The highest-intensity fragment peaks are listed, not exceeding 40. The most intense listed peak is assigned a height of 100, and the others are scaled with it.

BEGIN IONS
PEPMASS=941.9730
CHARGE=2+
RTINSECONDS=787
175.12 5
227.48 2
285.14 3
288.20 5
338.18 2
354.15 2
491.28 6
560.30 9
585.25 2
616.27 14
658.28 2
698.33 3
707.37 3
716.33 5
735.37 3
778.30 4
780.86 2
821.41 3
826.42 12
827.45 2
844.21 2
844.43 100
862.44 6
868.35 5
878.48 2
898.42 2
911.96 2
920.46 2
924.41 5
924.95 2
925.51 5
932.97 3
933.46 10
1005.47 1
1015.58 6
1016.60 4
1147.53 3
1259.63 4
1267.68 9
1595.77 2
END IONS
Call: GRSEADHDKNATIAELR [90%]
Mods: none
Elemental formula: C76H127N27O29
Intensity explained: 28%
Bonds covered: 5 of 16
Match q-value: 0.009
Source protein: Desmoplakin (DSP, E1BKT9)
Residues: 1747-1763
Taxon: Bos taurus
Observed mass: 1881.931 Da
Order taken from the database: G1-D6, H7-D8, K9-I13, A14-E15
Assignments: y1 at 175.12, y2 at 288.20, b6 at 616.27, b13^2 at 698.33, y15-H2O^2 at 826.42, b8 at 868.35, prec-H2O^2 at 932.97, prec-NH3^2 at 933.46, y9 at 1015.58, y11 at 1267.68, b15 at 1595.77

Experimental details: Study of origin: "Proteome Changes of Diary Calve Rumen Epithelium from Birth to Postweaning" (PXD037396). Sample from Bos taurus. Conditions of this sample: strain: Holstein; material: rumen epithelium. The protein sample was treated with trypsin for digestion. Fragmentation by HCD; spectra measured on Q Exactive HF.